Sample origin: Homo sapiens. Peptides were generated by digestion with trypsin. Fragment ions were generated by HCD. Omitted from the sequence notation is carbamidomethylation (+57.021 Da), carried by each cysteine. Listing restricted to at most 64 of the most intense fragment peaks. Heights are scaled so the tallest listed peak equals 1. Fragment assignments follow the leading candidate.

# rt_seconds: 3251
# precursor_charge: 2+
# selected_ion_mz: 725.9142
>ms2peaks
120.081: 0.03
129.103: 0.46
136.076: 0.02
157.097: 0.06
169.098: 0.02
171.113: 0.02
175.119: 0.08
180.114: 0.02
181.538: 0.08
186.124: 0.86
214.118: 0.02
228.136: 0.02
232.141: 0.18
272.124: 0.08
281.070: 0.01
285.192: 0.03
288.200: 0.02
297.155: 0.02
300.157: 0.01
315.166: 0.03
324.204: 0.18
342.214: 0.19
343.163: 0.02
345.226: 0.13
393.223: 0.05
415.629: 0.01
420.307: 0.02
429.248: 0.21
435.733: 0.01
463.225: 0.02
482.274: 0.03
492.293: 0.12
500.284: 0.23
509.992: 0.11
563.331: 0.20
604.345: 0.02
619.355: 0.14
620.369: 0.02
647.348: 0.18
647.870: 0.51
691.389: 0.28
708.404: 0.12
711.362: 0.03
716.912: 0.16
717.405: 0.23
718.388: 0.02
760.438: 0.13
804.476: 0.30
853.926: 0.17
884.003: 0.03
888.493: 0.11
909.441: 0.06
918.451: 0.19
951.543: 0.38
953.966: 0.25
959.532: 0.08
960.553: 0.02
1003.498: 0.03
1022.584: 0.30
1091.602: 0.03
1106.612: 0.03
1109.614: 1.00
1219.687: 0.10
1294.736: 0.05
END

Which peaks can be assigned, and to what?
y1	175.12
y2	232.14
y3	345.23
y4	492.29
y5	563.33
y6	691.39
y7	804.48
y8	951.54
y9	1022.58
y10	1109.61
y11(2+)	619.36
y12	1294.74
y12(2+)	647.87
b2	157.10
b3	214.12
b4	342.21
b5	429.25
b6	500.28
b7	647.35
b8	760.44
b9	888.49
b10	959.53
b11	1106.61
b12	1219.69
y10-H2O	1091.60
b4-H2O	324.20
b6-H2O	482.27
a2	129.10
a3	186.12
p-H2O(2+)	716.91
p-NH3(2+)	717.41
int. LG	171.11
int. VGK	285.19
F immonium	120.08

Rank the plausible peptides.
GVGKSAFLQAFLGR (0.99)